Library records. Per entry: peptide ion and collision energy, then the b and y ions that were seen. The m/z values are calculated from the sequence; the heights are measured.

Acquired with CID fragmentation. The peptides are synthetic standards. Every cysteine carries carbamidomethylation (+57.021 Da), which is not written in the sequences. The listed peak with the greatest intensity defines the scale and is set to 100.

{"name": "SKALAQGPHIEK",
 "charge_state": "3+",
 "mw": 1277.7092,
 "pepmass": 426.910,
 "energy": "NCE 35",
 "mzs": [532.298, 496.780, 216.134, 680.373, 440.238, 566.809, 879.468, 340.690, 623.351, 404.719, 287.171, 389.239, 400.255, 276.155, 808.431, 147.113, 312.179, 502.288, 445.746, 471.293, 526.298, 599.351, 596.346, 300.179, 656.373, 328.690, 263.653, 236.150, 890.484, 195.123, 992.552, 1003.568, 753.425, 1063.589, 1132.611, 144.089],
 "intensities": [100, 16, 14, 12, 11, 9, 5, 5, 5, 4, 3, 3, 3, 3, 3, 3, 2, 2, 2, 2, 1, 1, 1, 1, 1, 1, 1, 1, 1, 1, 1, 1, 1, 1, 1, 1],
 "ann": ["y10²⁺", "y9²⁺", "b2", "y6", "y8²⁺", "b11²⁺", "y8", "y6²⁺", "y5", "y7²⁺", "b3", "y3", "b4", "y2", "y7", "y1", "y5²⁺", "b10²⁺", "b9²⁺", "b5", "y4", "b6", "y11²⁺", "b6²⁺", "b7", "b7²⁺", "y4²⁺", "b5²⁺", "b9", "y3²⁺", "y9", "b10", "b8", "y10", "b11", "b3²⁺"]}

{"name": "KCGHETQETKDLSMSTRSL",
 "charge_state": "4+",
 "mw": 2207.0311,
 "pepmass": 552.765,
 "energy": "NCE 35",
 "mzs": [693.986, 694.355, 563.315, 692.986, 476.283, 476.558, 748.375, 684.345, 781.387, 505.568, 757.849, 657.791, 483.213, 536.230, 421.185, 798.898, 714.333, 357.155, 532.935, 713.304, 640.642, 611.942, 612.256, 619.824, 438.863, 621.635, 375.235, 823.369, 391.197, 347.681, 306.632, 578.259, 569.300, 894.471, 324.140, 863.420, 219.134, 242.110, 282.161, 866.885, 931.949, 600.277, 841.362, 970.405, 204.757, 346.154, 575.949, 1071.452, 1009.498, 289.133, 281.126, 960.460, 188.121, 238.439, 917.409],
 "intensities": [100, 100, 59, 42, 26, 26, 22, 20, 20, 20, 18, 18, 16, 15, 13, 11, 10, 9, 9, 9, 7, 7, 7, 7, 6, 6, 5, 5, 5, 5, 4, 4, 4, 4, 3, 3, 3, 3, 3, 2, 2, 2, 2, 2, 2, 2, 1, 1, 1, 1, 1, 1, 1, 1, 1],
 "ann": ["y18³⁺", "y6", "y5", "b18³⁺", "y4", "b12³⁺", "y13²⁺", "y12²⁺", "y7", "b13³⁺", "b13²⁺", "b11²⁺", "b4", "b9²⁺", "b7²⁺", "y14²⁺", "b12²⁺", "b6²⁺", "y14³⁺", "b6", "y17³⁺", "b16³⁺", "b5", "y11²⁺", "b11³⁺", "y16³⁺", "y3", "b14²⁺", "y7²⁺", "y6²⁺", "b5²⁺", "b15³⁺", "y10²⁺", "y8", "b8³⁺", "y15²⁺", "y2", "b4²⁺", "y5²⁺", "b15²⁺", "y16²⁺", "b10²⁺", "b7", "b8", "b5³⁺", "b3", "y15³⁺", "b9", "y9", "b2", "b7³⁺", "y17²⁺", "y3²⁺", "b6³⁺", "b16²⁺"]}

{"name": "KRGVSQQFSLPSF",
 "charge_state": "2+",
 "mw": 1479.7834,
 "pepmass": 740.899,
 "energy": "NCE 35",
 "mzs": [1131.627, 350.171, 566.317, 931.511, 658.359, 784.442, 614.844, 1018.543, 463.255, 253.118, 656.384, 441.293, 1352.696, 676.852, 697.356, 466.259, 285.203, 528.325, 825.414, 550.287, 392.725, 953.473, 1040.505, 1139.573, 1196.595, 342.225, 1315.712, 1228.680],
 "intensities": [100, 40, 17, 12, 10, 7, 6, 5, 5, 4, 4, 3, 2, 2, 2, 1, 1, 1, 1, 1, 1, 1, 1, 1, 1, 1, 1, 1],
 "ann": ["b10", "y3", "b10²⁺", "b8", "b12²⁺", "b7", "b11²⁺", "b9", "y4", "y2", "b6", "b4", "y12", "y12²⁺", "y6", "b8²⁺", "b2", "b5", "y7", "y5", "b7²⁺", "y8", "y9", "y10", "y11", "b3", "b12", "b11"]}

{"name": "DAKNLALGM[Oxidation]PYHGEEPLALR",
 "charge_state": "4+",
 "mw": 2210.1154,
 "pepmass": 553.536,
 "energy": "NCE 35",
 "mzs": [799.903, 743.361, 533.605, 641.333, 613.330, 307.169, 495.910, 542.293, 714.851, 465.739, 821.880, 363.711, 285.192, 569.377, 726.414, 476.903, 675.691, 392.222, 359.240, 427.891, 632.993, 349.713, 580.607, 783.436, 472.324, 505.242, 271.650, 757.359, 429.209, 594.978, 511.275, 835.422, 514.266, 698.420, 930.471, 618.301, 699.370, 414.235, 341.186, 664.327, 187.071, 288.203, 315.166, 215.108, 592.807, 442.745, 175.119, 462.227, 884.484, 548.256, 827.462, 1281.659, 557.284, 1021.543, 1027.524, 1184.606, 180.124, 1048.552],
 "intensities": [100, 78, 55, 45, 28, 22, 20, 16, 14, 14, 13, 12, 11, 7, 7, 7, 5, 5, 5, 4, 4, 4, 3, 3, 3, 2, 2, 2, 2, 2, 2, 2, 1, 1, 1, 1, 1, 1, 1, 1, 1, 1, 1, 1, 1, 1, 1, 1, 1, 1, 1, 1, 1, 1, 1, 1, 1, 1],
 "ann": ["y14²⁺", "y13²⁺", "y14³⁺", "y11²⁺", "b6", "b6²⁺", "y13³⁺", "b5", "y12²⁺", "b9²⁺", "b15²⁺", "b7²⁺", "y5²⁺", "y5", "b7", "y12³⁺", "y18³⁺", "b8²⁺", "y3", "y11³⁺", "y17³⁺", "y6²⁺", "b16³⁺", "b8", "y4", "b14³⁺", "b5²⁺", "b14²⁺", "b4", "y16³⁺", "y9²⁺", "y15²⁺", "b10²⁺", "y6", "b9", "b17³⁺", "y19³⁺", "y7²⁺", "y9³⁺", "b12²⁺", "b2", "y2", "b3", "b4²⁺", "y10²⁺", "y8²⁺", "y1", "b13³⁺", "y8", "b15³⁺", "y7", "y11", "y15³⁺", "y9", "b10", "y10", "y3²⁺", "y19²⁺"]}

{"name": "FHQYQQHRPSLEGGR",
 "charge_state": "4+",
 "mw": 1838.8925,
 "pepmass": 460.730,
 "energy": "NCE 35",
 "mzs": [504.770, 519.262, 564.949, 285.135, 568.800, 476.576, 436.241, 517.920, 289.162, 418.204, 416.690, 413.193, 336.849, 563.271, 352.661, 555.934, 437.211, 358.190, 704.315, 576.257, 715.373, 632.829, 655.313, 422.222, 474.906, 714.361, 531.289, 711.855, 408.200, 375.849, 266.148, 618.321, 175.119, 832.374, 778.390, 485.220, 379.535, 232.140, 833.398, 209.606, 145.085, 291.163, 143.071, 207.100, 776.376, 1008.533, 1125.534, 969.433],
 "intensities": [100, 92, 90, 74, 66, 35, 33, 31, 30, 27, 26, 17, 14, 13, 13, 13, 12, 11, 11, 10, 9, 9, 9, 8, 7, 6, 6, 6, 6, 6, 5, 4, 4, 3, 3, 3, 2, 2, 2, 1, 1, 1, 1, 1, 1, 1, 1, 1],
 "ann": ["y9²⁺", "y13³⁺", "y14³⁺", "b2", "y10²⁺", "y12³⁺", "y8²⁺", "b12³⁺", "y3", "y4", "b6²⁺", "b3", "y9³⁺", "b8²⁺", "b5²⁺", "b14³⁺", "b10³⁺", "y7²⁺", "b5", "b4", "y7", "y11²⁺", "b10²⁺", "y11³⁺", "b11³⁺", "y12²⁺", "y5", "b11²⁺", "b9³⁺", "b8³⁺", "y5²⁺", "y6", "y1", "b6", "y13²⁺", "b7²⁺", "y10³⁺", "y2", "b14²⁺", "y4²⁺", "y3²⁺", "y8³⁺", "b2²⁺", "b3²⁺", "b12²⁺", "y9", "b8", "b7"]}

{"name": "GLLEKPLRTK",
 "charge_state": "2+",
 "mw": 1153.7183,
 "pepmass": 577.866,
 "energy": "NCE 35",
 "mzs": [614.398, 742.493, 492.814, 871.536, 284.197, 413.239, 436.272, 504.814, 371.750, 454.290, 907.572, 984.620, 404.262, 549.356, 1008.620, 248.160, 517.346, 541.334, 751.471, 171.113, 307.703, 638.387, 376.239, 1097.704, 271.171],
 "intensities": [100, 36, 28, 17, 13, 12, 7, 7, 7, 6, 5, 3, 3, 3, 3, 2, 2, 2, 2, 2, 1, 1, 1, 1, 1],
 "ann": ["y5", "y6", "y8²⁺", "y7", "b3", "b4", "y7²⁺", "b9²⁺", "y6²⁺", "b8²⁺", "b8", "y8", "y3", "y9²⁺", "b9", "y2", "y4", "b5", "b7", "b2", "y5²⁺", "b6", "b7²⁺", "y9", "b5²⁺"]}

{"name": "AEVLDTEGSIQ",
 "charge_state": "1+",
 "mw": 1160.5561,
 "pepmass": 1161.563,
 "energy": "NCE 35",
 "mzs": [1015.494, 902.410, 758.357, 815.378, 961.484, 634.304, 862.415, 749.331, 533.257, 629.314, 528.266, 413.239, 404.214, 1090.526],
 "intensities": [100, 65, 29, 28, 17, 12, 11, 11, 8, 8, 7, 2, 1, 1],
 "ann": ["b10", "b9", "b7", "b8", "y9", "y6", "y8", "y7", "y5", "b6", "b5", "b4", "y4", "y10"]}

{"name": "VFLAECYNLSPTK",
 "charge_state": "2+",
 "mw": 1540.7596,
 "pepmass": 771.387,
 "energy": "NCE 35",
 "mzs": [1111.509, 432.245, 1110.529, 1182.546, 648.319, 982.466, 345.213, 1197.561, 1295.630, 659.372, 822.436, 360.228, 247.144, 560.308, 545.329, 431.265, 720.339, 721.853, 883.402, 997.445, 248.160, 1395.661, 591.777, 556.258, 1294.614, 1442.698, 330.190],
 "intensities": [100, 99, 72, 68, 59, 58, 57, 45, 33, 26, 23, 19, 17, 14, 14, 13, 13, 11, 11, 8, 6, 4, 3, 3, 1, 1, 1],
 "ann": ["y9", "y4", "b9", "y10", "y11²⁺", "y8", "y3", "b10", "y11", "y6", "y7", "b3", "b2", "b5", "y5", "b4", "b6", "y12²⁺", "b7", "b8", "y2", "b12", "y10²⁺", "y9²⁺", "b11", "y12", "y6²⁺"]}

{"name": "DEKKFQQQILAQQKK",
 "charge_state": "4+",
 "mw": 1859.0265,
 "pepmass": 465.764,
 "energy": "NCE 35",
 "mzs": [539.326, 573.301, 602.362, 453.930, 443.910, 516.759, 531.325, 452.730, 373.172, 582.340, 496.628, 201.459, 403.266, 715.446, 629.843, 542.827, 665.362, 358.227, 414.769, 245.077, 420.231, 501.267, 251.137, 147.113, 301.685, 486.596, 744.438, 344.842, 648.335, 388.701, 275.208, 529.283, 187.090, 302.156, 362.221, 729.391, 680.391, 239.154, 382.536, 266.166, 793.420, 324.671, 259.469, 776.394, 202.137, 276.848, 828.530, 904.452, 808.486, 177.780, 138.108, 956.589, 1032.511, 857.468, 1145.595, 1457.775, 1329.716, 1258.679],
 "intensities": [100, 88, 73, 41, 39, 34, 28, 26, 20, 19, 19, 18, 18, 17, 16, 14, 13, 12, 11, 11, 11, 10, 10, 10, 10, 8, 8, 8, 7, 7, 7, 7, 7, 7, 7, 7, 6, 6, 5, 5, 4, 4, 3, 3, 3, 2, 2, 1, 1, 1, 1, 1, 1, 1, 1, 1, 1, 1],
 "ann": ["y13³⁺", "b9²⁺", "y5", "y11³⁺", "b11³⁺", "b8²⁺", "y4", "b7²⁺", "b3", "y14³⁺", "y12³⁺", "y5³⁺", "y3", "y6", "b10²⁺", "y9²⁺", "b11²⁺", "y6²⁺", "y7²⁺", "b2", "b10³⁺", "b4", "b4²⁺", "y1", "y5²⁺", "b12³⁺", "y12²⁺", "b8³⁺", "b5", "b6²⁺", "y2", "b13³⁺", "b3²⁺", "b7³⁺", "y9³⁺", "b12²⁺", "y11²⁺", "y6³⁺", "b9³⁺", "y4²⁺", "b13²⁺", "b5²⁺", "b6³⁺", "b6", "y3²⁺", "y7³⁺", "y7", "b7", "y13²⁺", "y4³⁺", "y2²⁺", "y8", "b8", "b14²⁺", "b9", "b12", "b11", "b10"]}

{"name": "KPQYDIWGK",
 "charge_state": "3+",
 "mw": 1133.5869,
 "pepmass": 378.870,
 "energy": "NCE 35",
 "mzs": [390.214, 503.298, 503.753, 466.237, 632.304, 455.227, 316.656, 391.198, 226.155, 195.610, 204.134, 618.325, 252.152, 354.214, 745.388, 373.198, 309.666, 517.277, 147.113, 259.142, 177.610, 781.388, 113.581],
 "intensities": [100, 51, 51, 47, 39, 33, 32, 28, 27, 18, 17, 14, 14, 12, 12, 10, 8, 6, 4, 3, 1, 1, 1],
 "ann": ["y3", "y4", "y8²⁺", "b7²⁺", "b5", "y7²⁺", "b5²⁺", "y6²⁺", "b2", "y3²⁺", "y2", "y5", "y4²⁺", "b3", "b6", "b6²⁺", "y5²⁺", "b4", "y1", "b4²⁺", "b3²⁺", "y6", "b2²⁺"]}